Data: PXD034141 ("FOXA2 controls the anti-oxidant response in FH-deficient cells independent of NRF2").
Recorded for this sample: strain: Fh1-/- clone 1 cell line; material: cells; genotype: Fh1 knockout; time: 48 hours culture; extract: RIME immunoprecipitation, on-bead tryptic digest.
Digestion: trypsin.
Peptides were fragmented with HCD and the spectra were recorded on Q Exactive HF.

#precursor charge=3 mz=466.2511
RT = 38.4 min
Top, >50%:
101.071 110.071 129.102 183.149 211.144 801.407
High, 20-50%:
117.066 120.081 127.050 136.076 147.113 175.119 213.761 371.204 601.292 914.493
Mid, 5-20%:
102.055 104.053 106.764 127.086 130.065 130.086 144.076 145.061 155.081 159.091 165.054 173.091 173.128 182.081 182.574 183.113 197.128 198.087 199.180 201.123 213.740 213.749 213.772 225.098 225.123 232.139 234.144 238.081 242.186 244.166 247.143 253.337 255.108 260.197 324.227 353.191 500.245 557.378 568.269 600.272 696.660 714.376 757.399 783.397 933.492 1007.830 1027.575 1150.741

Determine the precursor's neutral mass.
From (m/z − 1.00728) × 3 we get 1395.731 Da.

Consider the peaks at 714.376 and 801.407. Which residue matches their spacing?
The two peaks differ by 87.031; this matches serine (S), residue mass 87.032.

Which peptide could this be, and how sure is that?
GSQPLISLTEHSK
How sure: 99%
Alternatives: n/a

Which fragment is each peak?
ion	m/z
Q immonium	101.071
E immonium	102.055
H immonium	110.071
a2	117.066
b2-H2O	127.050
y1-H2O	129.102
y1-NH3	130.086
b2	145.061
y1	147.113
y2	234.144
b3-H2O	255.108
internal PLI	324.227
y3-H2O	353.191
y3	371.204
y4	500.245
y5	601.292
y6	714.376
y7-H2O	783.397
y7	801.407
y8	914.493
y9	1027.575

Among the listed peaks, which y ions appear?
y1, y2, y3, y4, y5, y6, y7, y8 and y9.

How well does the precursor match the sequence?
A theoretical m/z of 466.2525 puts the error at -3.1 ppm.

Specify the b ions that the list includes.
b2.